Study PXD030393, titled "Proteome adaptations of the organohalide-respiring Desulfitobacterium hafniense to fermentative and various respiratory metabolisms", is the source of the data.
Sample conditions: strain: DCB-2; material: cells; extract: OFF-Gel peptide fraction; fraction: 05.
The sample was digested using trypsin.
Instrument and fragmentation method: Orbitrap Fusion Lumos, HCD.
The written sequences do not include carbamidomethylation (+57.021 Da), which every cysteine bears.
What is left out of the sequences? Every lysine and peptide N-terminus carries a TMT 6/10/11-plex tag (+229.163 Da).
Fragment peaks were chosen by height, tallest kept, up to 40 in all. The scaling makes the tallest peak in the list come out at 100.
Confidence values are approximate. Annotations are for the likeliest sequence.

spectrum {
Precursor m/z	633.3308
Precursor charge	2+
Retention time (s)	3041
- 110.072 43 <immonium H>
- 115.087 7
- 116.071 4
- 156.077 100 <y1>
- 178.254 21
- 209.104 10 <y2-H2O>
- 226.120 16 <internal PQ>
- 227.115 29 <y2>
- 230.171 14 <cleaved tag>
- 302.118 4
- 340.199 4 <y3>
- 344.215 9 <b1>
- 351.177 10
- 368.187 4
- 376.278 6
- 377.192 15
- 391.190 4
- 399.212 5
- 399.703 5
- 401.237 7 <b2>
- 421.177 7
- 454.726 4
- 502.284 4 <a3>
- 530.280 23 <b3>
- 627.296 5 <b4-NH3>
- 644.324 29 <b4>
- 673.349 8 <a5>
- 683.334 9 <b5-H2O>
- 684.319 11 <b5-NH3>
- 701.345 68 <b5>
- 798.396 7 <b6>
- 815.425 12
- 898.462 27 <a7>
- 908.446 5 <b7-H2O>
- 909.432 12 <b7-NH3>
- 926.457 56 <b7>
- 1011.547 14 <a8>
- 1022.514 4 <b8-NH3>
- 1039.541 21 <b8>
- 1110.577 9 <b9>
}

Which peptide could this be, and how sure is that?
NGENGPQLAH (99%)

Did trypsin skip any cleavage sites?
No missed sites.